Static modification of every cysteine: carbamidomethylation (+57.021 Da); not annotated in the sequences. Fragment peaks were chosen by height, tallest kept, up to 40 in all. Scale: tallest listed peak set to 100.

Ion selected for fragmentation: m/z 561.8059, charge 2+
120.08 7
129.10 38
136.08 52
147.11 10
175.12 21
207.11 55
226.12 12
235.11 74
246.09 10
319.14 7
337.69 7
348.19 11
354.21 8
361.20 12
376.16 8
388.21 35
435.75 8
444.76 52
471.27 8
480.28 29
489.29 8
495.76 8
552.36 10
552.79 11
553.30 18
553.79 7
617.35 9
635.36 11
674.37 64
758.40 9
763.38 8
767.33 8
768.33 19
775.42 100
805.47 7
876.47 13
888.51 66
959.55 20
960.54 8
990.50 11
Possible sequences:
  YALTGQKWR | 99%
Monoisotopic mass: 1121.5982 Da
Intensity explained: 75%
Backbone bonds with an ion: 8 of 8
Order taken from the database: none
Assigned peaks:
ion	m/z
imm Y	136.08
y1	175.12
a2	207.11
b2	235.11
y5(2+)	337.69
b3	348.19
y2	361.20
y6(2+)	388.21
y7-18(2+)	435.75
y7(2+)	444.76
y8-18(2+)	471.27
y8(2+)	480.28
y3	489.29
precursor-17(2+)	553.30
y4	617.35
y5	674.37
y6-17	758.40
y6	775.42
y7	888.51
y8	959.55

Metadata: Sample details: run type: standard. Fragmentation technique: HCD. These are synthetic peptides, not a digest.